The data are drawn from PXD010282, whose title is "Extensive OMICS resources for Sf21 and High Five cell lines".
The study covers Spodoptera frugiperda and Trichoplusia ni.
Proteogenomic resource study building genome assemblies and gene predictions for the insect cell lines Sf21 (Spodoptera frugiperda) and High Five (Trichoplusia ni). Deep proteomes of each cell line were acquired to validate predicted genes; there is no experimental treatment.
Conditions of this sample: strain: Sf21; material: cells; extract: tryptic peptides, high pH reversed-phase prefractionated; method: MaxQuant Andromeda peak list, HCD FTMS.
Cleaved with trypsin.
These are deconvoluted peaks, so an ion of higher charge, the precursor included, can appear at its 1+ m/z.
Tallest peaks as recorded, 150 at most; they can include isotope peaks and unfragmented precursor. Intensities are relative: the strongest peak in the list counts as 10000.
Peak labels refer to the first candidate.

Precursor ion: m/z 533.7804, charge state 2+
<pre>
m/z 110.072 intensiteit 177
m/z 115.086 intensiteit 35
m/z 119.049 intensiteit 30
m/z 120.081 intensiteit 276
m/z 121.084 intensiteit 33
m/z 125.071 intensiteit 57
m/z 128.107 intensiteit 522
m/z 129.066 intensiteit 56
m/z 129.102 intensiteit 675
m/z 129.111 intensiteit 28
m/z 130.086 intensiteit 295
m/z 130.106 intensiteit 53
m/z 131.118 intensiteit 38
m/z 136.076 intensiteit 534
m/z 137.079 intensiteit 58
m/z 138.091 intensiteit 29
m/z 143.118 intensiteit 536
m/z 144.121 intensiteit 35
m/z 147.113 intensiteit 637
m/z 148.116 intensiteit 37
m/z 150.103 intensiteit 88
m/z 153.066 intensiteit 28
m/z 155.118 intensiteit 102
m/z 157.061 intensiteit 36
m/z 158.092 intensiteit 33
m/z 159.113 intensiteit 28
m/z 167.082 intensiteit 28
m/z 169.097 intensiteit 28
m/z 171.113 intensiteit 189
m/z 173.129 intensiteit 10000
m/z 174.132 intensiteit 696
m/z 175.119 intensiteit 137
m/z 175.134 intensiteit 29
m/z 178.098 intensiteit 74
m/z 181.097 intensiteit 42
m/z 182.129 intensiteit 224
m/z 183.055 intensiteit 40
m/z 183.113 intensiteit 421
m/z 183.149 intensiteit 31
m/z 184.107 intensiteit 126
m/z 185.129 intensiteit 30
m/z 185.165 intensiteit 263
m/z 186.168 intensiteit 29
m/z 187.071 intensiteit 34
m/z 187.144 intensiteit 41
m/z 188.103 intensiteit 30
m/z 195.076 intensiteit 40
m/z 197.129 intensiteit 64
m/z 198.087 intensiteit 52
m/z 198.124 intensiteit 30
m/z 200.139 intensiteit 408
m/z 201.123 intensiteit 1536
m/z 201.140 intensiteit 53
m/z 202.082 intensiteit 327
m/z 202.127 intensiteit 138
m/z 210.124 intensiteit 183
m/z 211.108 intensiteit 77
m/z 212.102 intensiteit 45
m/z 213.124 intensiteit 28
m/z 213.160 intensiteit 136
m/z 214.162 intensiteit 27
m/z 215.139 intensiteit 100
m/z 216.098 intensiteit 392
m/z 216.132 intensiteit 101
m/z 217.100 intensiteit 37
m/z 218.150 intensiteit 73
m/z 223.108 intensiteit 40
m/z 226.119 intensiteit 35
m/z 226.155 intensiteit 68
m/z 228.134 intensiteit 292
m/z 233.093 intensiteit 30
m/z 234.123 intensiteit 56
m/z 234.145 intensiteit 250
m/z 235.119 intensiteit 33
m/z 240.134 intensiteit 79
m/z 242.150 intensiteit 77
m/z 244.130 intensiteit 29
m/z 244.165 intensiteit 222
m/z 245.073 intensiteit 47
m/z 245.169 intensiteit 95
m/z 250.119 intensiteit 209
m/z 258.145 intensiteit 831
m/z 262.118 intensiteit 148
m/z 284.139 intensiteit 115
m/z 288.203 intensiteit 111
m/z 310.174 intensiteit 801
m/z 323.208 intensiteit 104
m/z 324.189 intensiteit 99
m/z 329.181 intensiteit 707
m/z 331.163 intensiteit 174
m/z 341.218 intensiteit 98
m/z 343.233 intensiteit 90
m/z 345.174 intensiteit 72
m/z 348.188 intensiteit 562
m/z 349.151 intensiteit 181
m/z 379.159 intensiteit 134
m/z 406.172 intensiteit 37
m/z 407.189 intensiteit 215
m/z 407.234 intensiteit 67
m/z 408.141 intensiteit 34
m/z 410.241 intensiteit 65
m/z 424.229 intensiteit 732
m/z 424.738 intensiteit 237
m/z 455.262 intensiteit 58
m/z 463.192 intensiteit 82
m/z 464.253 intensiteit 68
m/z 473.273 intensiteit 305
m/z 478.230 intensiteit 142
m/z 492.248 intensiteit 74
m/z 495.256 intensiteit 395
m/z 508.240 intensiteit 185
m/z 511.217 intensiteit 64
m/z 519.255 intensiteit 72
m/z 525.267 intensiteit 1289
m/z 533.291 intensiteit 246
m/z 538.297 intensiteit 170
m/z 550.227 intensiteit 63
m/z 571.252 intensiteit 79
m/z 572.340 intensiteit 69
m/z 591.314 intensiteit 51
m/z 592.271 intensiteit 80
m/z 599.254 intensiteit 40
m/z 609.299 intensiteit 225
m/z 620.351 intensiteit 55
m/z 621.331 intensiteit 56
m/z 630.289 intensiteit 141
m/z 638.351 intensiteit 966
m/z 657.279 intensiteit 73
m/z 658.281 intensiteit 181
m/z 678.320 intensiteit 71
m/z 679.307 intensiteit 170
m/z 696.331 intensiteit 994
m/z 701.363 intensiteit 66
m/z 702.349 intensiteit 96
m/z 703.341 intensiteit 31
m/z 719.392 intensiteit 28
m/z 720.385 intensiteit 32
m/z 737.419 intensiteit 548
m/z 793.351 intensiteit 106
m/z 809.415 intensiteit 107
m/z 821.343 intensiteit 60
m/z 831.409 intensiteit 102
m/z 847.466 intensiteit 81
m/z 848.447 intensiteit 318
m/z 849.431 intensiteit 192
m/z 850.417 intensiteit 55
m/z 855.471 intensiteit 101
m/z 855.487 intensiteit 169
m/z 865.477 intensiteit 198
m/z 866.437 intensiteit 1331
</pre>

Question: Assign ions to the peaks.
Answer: 147.113 -> y1 +K | 234.145 -> y2 +S | 348.188 -> y3 +N | 495.256 -> y4 +F | 609.299 -> y5 +N | 696.331 -> y6 +S | 809.415 -> y7 +I | 866.437 -> y8 +G | 201.123 -> b2 +SI | 258.145 -> b3 +G | 129.102 -> y1-H2O | 130.086 -> y1-NH3 | 216.132 -> y2-H2O | 331.163 -> y3-NH3 | 478.230 -> y4-NH3 | 592.271 -> y5-NH3 | 678.320 -> y6-H2O | 679.307 -> y6-NH3 | 183.113 -> b2-H2O | 240.134 -> b3-H2O | 701.363 -> b7-H2O | 702.349 -> b7-NH3 | 173.129 -> a2 | 525.267 -> precursor-NH3^2 | 143.118 -> int(IG-CO) | 171.113 -> int(IG) | 202.082 -> int(SN) | 234.123 -> int(NF-CO) | 262.118 -> int(NF) | 349.151 -> int(SNF) | 463.192 -> int(SNFN) | 120.081 -> imm. F | 121.084 -> imm. F M+1 | 130.106 -> y1-H2O M+1 | 144.121 -> int(IG-CO) M+1 | 148.116 -> y1 M+1 | 174.132 -> a2 M+1 | 175.134 -> a2 M+2 | 202.127 -> b2 M+1

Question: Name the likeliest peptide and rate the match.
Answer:
1. SIGISNFNSK (0.99)

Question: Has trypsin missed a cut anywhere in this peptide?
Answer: Zero missed sites.

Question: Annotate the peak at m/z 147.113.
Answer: The m/z 147.113 peak is y1, meaning the last residue (K), charge 1+.

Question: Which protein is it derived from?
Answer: Aldo-keto reductase family 1 member B1-like isoform X1 (LOC118278850, A0A9R0DHP9, Spodoptera frugiperda), residues 196 to 205; it is shared, with other genes numbering 1.

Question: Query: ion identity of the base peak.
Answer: Peak at m/z 173.129, assigned a2: the first 2 residues (SI), charge 1+, minus CO.